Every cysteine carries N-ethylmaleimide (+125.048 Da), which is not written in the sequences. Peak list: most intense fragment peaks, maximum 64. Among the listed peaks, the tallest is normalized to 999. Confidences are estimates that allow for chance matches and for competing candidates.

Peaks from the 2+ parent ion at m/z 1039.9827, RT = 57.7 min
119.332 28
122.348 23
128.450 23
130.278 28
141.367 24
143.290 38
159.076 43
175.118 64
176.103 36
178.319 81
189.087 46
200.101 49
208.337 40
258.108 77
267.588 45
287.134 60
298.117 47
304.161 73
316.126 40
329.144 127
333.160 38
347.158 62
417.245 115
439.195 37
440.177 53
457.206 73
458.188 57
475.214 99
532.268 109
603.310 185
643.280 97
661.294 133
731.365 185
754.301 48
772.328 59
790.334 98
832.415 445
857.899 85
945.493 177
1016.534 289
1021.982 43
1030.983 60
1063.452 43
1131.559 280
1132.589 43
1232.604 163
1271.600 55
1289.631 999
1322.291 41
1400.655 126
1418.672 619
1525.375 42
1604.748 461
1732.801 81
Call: TSSAQWEGTDALTQADIER [0.99]
Formula: C86H135N25O35
Share of listed intensity explained: 88%
Backbone bonds with an ion: 16 of 18
Identified fragments:
1289.631	y12
1418.672	y13
1604.748	y14
832.415	y7
1016.534	y9
1131.559	y10
731.365	y6
603.310	y5
945.493	y8
1232.604	y11
661.294	b6
329.144	b4-H2O
1400.655	y13-H2O
417.245	y3
532.268	y4
475.214	b5
790.334	b7
643.280	b6-H2O
857.899	y15-H2O++
1732.801	y15
258.108	b3-H2O
457.206	b5-H2O
304.161	y2
175.118	y1
347.158	b4
287.134	y2-NH3
1030.983	precursor-H2O++
772.328	b7-H2O
458.188	b5-NH3
200.101	AQ internal
298.117	WE-H2O internal
189.087	b2
159.076	SA internal
316.126	WE internal

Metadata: Species listed for the study: Yarrowia lipolytica and Rhodotorula toruloides. Experimental condition: strain: IFO0880; material: cells; method: label-free data-dependent acquisition, Orbitrap Fusion Lumos. Protease: trypsin. Fragmentation method: HCD.